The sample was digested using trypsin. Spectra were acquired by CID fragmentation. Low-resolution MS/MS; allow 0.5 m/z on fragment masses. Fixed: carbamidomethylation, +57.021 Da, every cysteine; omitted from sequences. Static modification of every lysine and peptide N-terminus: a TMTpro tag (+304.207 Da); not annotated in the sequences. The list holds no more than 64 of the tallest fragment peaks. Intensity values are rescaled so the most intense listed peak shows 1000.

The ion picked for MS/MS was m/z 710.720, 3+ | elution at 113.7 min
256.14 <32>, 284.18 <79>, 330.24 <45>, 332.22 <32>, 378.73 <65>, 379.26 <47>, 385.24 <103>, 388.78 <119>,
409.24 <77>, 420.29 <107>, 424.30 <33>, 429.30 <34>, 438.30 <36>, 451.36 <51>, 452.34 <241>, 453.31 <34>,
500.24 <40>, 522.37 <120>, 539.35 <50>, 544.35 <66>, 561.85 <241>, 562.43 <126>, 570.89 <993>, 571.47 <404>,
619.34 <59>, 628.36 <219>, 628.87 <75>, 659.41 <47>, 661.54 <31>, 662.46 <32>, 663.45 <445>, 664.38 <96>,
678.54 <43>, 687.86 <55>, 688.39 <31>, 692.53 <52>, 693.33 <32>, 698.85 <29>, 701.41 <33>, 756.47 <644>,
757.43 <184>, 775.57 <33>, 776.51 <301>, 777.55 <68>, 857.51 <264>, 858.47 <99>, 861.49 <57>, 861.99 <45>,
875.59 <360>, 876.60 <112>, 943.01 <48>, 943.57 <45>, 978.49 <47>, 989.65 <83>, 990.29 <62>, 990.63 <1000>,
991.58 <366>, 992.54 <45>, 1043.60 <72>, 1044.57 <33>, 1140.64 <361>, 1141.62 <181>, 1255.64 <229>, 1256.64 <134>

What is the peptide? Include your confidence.
1) FPNLVDPWTPHLYAR [99%]

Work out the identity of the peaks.
990.63 (b6), 570.89 (y9^2), 756.47 (y6), 663.45 (b3), 991.58 (b6 13C), 1140.64 (y9), 875.59 (b5), 776.51 (b4), 857.51 (y7), 561.85 (y9-18^2), 452.34 (b1), 1255.64 (y10), 628.36 (y10^2 or b8-18^2), 757.43 (y6 13C), 1141.62 (y9 13C), 1256.64 (y10 13C), 522.37 (y4), 388.78 (b4^2), 876.60 (b5 13C), 420.29 (y7-18^2), 858.47 (y7 13C), 664.38 (b3 13C), 409.24 (y3), 1043.60 (y8), 777.55 (b4 13C), 544.35 (b7^2), 378.73 (y6^2), 861.49 (b12^2), 687.86 (b9^2), 943.01 (b13^2), 978.49 (b14^2), 659.41 (y5), 330.24 (y5^2), 429.30 (y7^2), 453.31 (b1 13C), 424.30 (a1), 1044.57 (y8 13C)

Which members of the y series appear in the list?
y3, y4, y5, y6, y7, y8, y9 and y10.

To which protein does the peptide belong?
Condensin complex subunit 1 (NCAPD2, Q15021), residues 1086 to 1100.

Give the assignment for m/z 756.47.
The signal at m/z 756.47 corresponds to y6, namely the last 6 residues (PHLYAR), charge 1+.

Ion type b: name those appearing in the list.
b1, b3, b4, b5, b6, b7, b9, b12, b13 and b14.